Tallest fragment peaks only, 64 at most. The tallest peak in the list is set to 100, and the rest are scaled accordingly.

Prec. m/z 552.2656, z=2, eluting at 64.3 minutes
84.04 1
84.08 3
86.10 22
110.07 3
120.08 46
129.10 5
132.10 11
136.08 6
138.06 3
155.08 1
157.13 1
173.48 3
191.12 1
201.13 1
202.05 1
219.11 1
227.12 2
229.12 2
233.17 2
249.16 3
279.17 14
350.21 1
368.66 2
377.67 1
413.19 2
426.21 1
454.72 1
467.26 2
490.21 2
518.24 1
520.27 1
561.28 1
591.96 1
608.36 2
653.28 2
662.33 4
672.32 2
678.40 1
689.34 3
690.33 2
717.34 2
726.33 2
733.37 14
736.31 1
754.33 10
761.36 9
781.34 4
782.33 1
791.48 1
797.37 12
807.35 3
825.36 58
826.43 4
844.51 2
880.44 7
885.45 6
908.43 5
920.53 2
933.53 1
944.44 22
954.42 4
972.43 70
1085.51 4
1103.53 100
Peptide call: AM[+15.9949]DRYTAFL, 0.99
Modifications: oxidation on M2
Monoisotopic mass: 1102.5117 Da
Error: +4.5 ppm
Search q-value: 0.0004
Taxon: Homo sapiens
Peak identities:
132.10  y_1
279.17  y_2
350.21  y_3
885.45  y_7
490.21  b_4
653.28  b_5
754.33  b_6
377.67  b_6^2
825.36  b_7
413.19  b_7^2
972.43  b_8
155.08  b_2-CH4SO
426.21  b_4-CH4SO
690.33  b_6-CH4SO
736.31  b_6-H2O
368.66  b_6-H2O^2
761.36  b_7-CH4SO
807.35  b_7-H2O
908.43  b_8-CH4SO
954.42  b_8-H2O
726.33  a_6
797.37  a_7
944.44  a_8
520.27  prec-CH4SO^2
1103.53  prec
191.12  int AF-CO
219.11  int AF
86.10  imm L/I
120.08  imm F
136.08  imm Y

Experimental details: Source species: Homo sapiens. Sample conditions: run type: fraction series; strain: SK-N-MC expressing HLA-A*02:01; material: cells; health: Ewing sarcoma; treatment: untreated; extract: HLA class I peptides (bb7.2 immunoprecipitation); fraction: 6. No protease was used to prepare these peptides. Run on Orbitrap Fusion.